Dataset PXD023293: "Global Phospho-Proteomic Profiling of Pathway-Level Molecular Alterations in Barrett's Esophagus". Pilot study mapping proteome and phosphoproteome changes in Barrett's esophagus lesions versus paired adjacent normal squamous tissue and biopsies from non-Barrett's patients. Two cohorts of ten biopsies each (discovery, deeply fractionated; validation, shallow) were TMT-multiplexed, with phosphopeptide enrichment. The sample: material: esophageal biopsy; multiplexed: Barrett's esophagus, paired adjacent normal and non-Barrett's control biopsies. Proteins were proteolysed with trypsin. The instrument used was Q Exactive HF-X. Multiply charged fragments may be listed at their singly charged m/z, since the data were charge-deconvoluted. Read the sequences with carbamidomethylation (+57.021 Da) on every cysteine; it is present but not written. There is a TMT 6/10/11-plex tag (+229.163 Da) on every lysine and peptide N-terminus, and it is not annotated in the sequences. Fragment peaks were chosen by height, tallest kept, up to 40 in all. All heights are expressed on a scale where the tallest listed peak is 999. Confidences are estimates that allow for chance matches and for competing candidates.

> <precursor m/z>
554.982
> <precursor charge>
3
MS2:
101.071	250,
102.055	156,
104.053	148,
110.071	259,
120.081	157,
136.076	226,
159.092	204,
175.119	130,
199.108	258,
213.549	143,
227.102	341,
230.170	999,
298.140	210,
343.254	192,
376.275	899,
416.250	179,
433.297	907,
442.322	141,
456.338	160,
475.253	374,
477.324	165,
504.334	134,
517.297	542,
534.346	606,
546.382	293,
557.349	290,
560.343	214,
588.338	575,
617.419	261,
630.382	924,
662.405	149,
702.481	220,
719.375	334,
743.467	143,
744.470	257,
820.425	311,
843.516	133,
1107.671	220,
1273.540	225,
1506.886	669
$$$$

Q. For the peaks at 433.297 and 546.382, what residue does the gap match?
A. Delta = 113.085; match: leucine or isoleucine (L/I) (residue mass 113.084).

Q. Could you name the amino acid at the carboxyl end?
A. Residue: lysine (K).

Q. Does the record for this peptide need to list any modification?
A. Nope.

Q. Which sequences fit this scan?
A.
#1 MNLMTPEALGK, 0.99

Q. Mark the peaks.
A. 102.055 is immonium E, 104.053 is immonium M, 230.170 is cleaved tag, 298.140 is internal PEA, 376.275 is y1, 433.297 is y2, 475.253 is b2, 546.382 is y3, 560.343 is a3, 588.338 is b3, 617.419 is y4, 719.375 is b4, 820.425 is b5, 843.516 is y6